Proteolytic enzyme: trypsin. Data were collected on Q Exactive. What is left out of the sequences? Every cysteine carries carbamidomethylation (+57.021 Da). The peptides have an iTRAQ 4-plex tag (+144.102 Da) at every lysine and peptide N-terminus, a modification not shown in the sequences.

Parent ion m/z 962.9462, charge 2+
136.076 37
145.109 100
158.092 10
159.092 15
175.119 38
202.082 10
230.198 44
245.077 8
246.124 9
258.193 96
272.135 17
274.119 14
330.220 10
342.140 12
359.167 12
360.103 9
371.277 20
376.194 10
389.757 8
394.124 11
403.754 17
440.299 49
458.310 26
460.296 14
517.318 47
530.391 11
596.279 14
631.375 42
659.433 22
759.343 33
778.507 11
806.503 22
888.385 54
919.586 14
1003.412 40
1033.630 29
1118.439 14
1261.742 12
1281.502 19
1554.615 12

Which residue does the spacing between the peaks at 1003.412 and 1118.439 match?
The interval measures 115.027 and matches aspartate (D), residue mass 115.027.

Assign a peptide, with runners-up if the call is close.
{"LISWYDN(+0.98)EYGYSNR": "99%"}

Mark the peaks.
tag ion = 145.109, b1 = 258.193, y7 = 888.385, b3-H2O = 440.299, a1 = 230.198, y8 = 1003.412, y1 = 175.119, Imm-Y = 136.076, y6 = 759.343, b3 = 458.310, b2 = 371.277, y10 = 1281.502, y2-NH3 = 272.135, Imm-W = 159.092, y9 = 1118.439, y5 = 596.279, int. SW = 274.119, y3-NH3 = 359.167, y12 = 1554.615, int. YDN(+0.98) = 394.124, int. SN = 202.082, y3 = 376.194, y1-NH3 = 158.092, int. DN(+0.98)E = 360.103, int. SW-CO = 246.124, int. N(+0.98)E = 245.077

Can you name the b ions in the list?
b1, b2 and b3.

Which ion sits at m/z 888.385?
The ion y7 accounts for m/z 888.385: the last 7 residues (EYGYSNR), charge 1+.

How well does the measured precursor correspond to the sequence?
The m/z calculates to 962.9453, so the error is +0.9 ppm.